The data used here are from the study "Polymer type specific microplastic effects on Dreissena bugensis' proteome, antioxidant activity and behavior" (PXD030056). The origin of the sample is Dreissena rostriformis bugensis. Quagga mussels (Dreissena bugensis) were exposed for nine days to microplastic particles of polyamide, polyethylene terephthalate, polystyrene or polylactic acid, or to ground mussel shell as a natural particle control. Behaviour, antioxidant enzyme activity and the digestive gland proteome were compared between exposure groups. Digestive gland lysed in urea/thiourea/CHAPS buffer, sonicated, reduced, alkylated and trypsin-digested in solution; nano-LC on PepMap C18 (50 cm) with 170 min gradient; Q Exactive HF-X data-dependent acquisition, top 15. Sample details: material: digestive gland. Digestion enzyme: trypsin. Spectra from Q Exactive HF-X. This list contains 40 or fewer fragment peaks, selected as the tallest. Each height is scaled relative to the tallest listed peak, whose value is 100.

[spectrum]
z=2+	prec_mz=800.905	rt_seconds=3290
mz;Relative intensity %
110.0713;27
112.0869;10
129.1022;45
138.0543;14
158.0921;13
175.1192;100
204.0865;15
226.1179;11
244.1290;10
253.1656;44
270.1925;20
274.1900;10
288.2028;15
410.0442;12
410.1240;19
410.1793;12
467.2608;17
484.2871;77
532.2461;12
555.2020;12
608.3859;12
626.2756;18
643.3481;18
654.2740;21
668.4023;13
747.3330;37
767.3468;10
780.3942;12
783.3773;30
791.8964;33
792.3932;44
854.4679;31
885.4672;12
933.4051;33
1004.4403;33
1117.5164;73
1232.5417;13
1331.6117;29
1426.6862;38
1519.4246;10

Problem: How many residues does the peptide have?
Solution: Residues: 15.

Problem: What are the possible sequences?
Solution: IRVDLAGESQQGGDR
Probability correct: 99%

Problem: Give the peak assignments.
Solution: y1 = 175.1192 | b4 = 484.2871 | y11 = 1117.5164 | b2-NH3 = 253.1656 | parent-NH3^2 = 792.3932 | b14 = 1426.6862 | y7 = 747.3330 | y10 = 1004.4403 | y9 = 933.4051 | parent-H2O^2 = 791.8964 | b8 = 854.4679 | y13 = 1331.6117 | b2 = 270.1925 | b4-NH3 = 467.2608 | y12 = 1232.5417 | b6 = 668.4023 | y1-NH3 = 158.0921 | y5 = 532.2461 | Imm-R-NH3 = 112.0869

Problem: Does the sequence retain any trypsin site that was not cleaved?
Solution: 1; cleavage was missed after R2.

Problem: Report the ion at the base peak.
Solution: At m/z 175.1192 the ion is y1, which denotes the last residue (R), charge 1+.

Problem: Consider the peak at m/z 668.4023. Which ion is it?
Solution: The ion at m/z 668.4023 is b6, corresponding to the first 6 residues (IRVDLA), charge 1+.

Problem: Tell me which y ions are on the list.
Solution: y1, y5, y7, y9, y10, y11, y12 and y13.